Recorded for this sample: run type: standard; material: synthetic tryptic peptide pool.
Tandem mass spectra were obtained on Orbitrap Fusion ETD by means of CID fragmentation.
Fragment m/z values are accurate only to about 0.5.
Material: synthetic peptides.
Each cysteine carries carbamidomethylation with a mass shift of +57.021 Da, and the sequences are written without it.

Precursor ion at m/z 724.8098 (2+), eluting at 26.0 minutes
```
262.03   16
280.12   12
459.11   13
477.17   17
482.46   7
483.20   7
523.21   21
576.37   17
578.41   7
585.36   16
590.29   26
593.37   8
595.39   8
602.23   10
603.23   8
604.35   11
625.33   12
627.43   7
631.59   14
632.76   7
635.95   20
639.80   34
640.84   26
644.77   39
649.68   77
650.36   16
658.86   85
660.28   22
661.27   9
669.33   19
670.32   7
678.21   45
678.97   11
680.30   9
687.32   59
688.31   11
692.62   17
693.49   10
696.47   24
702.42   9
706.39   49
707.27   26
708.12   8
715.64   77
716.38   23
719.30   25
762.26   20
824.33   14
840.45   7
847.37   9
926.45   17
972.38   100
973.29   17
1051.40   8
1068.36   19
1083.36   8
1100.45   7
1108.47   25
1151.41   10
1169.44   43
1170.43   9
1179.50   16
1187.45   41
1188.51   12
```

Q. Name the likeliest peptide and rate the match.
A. TCSQPLHEDTFGG
Estimated confidence: firm, 99%

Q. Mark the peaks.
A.
262.03,b(2)
280.12,y(3)
459.11,b(4)-H2O
477.17,b(4)
585.36,b(10)++ or y(11)-H2O++
625.33,y(6)
658.86,b(11)++
669.33,b(6)-H2O
687.32,b(6)
688.31,b(6) isotope
715.64,p-H2O++
762.26,y(7)
824.33,b(7)
972.38,y(9)
973.29,y(9) isotope
1051.40,b(9)-NH3
1068.36,b(9)
1083.36,y(10)-NH3
1100.45,y(10)
1151.41,b(10)-H2O
1169.44,b(10)
1187.45,y(11)
1188.51,y(11) isotope

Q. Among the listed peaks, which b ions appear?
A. b2, b4, b6, b7, b9, b10 and b11.